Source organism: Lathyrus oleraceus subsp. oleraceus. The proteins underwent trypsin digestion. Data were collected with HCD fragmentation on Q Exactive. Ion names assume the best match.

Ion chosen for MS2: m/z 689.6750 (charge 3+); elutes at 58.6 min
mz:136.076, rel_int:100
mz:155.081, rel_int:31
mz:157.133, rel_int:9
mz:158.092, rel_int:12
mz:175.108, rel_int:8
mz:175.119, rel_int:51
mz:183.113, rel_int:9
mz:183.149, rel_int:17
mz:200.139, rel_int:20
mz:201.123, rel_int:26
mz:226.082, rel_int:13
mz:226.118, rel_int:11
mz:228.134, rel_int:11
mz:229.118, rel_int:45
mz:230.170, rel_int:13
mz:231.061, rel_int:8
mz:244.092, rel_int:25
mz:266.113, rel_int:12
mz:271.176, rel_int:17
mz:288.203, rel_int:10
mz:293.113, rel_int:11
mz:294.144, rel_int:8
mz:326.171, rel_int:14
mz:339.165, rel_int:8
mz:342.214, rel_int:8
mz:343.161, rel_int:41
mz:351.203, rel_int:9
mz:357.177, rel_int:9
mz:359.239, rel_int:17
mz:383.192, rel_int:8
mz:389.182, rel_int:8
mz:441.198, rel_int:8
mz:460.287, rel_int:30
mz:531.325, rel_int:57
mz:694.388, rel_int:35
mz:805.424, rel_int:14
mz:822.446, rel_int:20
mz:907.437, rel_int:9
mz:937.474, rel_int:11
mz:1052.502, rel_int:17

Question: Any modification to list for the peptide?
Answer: No reportable modification.

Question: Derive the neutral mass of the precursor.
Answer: The value is 2066.003 Da, the product of (m/z − 1.00728) and 3.

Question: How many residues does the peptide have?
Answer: 18 amino acid residues.

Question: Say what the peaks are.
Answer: 136.08 = imm Y; 155.08 = internal-GP; 158.09 = y1-NH3; 175.12 = y1; 200.14 = internal-NL-CO; 201.12 = a2; 226.08 = internal-EN-H2O; 228.13 = internal-NL; 229.12 = b2; 231.06 = internal-DD; 244.09 = internal-EN; 271.18 = y2-NH3; 288.20 = y2; 293.11 = internal-YE; 326.17 = internal-PLD; 339.17 = internal-ENL-H2O; 342.21 = y3-NH3; 343.16 = b3; 357.18 = internal-ENL; 359.24 = y3; 383.19 = internal-GPLD; 441.20 = internal-PLDD; 460.29 = y4; 531.33 = y5; 694.39 = y6; 805.42 = y7-NH3; 822.45 = y7; 937.47 = y8; 1052.50 = y9

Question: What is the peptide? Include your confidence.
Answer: {"VENLYEGPLDDQYATAIR": "99%"}